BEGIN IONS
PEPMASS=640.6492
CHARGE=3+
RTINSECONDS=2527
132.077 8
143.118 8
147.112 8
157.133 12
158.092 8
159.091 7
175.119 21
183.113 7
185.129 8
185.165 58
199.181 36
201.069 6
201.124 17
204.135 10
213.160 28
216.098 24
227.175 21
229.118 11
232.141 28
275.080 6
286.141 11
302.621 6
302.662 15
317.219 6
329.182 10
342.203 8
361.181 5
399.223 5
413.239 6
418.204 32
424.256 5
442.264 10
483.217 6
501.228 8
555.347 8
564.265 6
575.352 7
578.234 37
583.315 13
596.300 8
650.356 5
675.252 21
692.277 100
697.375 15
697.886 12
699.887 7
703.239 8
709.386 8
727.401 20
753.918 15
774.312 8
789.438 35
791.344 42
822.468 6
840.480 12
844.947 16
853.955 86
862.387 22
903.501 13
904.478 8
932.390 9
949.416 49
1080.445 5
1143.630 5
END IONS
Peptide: LLSQLGDLMSAVNC(+57.02)GEGR 0.99
Modified residues: carbamidomethylation on C14; Elemental formula: C78H134N24O28S2; Mass error: +0.9 ppm; Explained intensity: 56%; Bond coverage: 14 of 17; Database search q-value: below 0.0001; Protein match: Expressed protein (EmuJ_000990300, A0A068YFT6); Observed mass: 1918.926 Da; Stretches of unproven order: S3-Q4, G6-D7
Peak assignments: 158.092 is y1-NH3, 175.119 is y1, 183.113 is int LS-H2O, 199.181 is a2, 201.124 is int LS, 216.098 is int SQ, 227.175 is b2, 229.118 is int DL, 232.141 is y2, 275.080 is int NC(+57.02), 286.141 is int LGD, 329.182 is int LSQ, 361.181 is y3, 399.223 is int LGDL, 418.204 is y4, 424.256 is b4-H2O, 442.264 is b4, 555.347 is b5, 578.234 is y5, 675.252 is y6-NH3, 692.277 is y6, 709.386 is b7-H2O, 727.401 is b7, 774.312 is y7-NH3, 791.344 is y7, 822.468 is b8-H2O, 840.480 is b8, 862.387 is y8, 932.390 is y9-NH3, 949.416 is y9, 1080.445 is y10

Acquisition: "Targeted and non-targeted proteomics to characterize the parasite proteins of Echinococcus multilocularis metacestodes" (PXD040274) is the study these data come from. Organism(s): Echinococcus multilocularis. Conditions of this sample: material: metacestode vesicle tissue; method: nanoLC C18, Q Exactive, data-dependent label-free. Digestion was done with trypsin. Fragmented by HCD.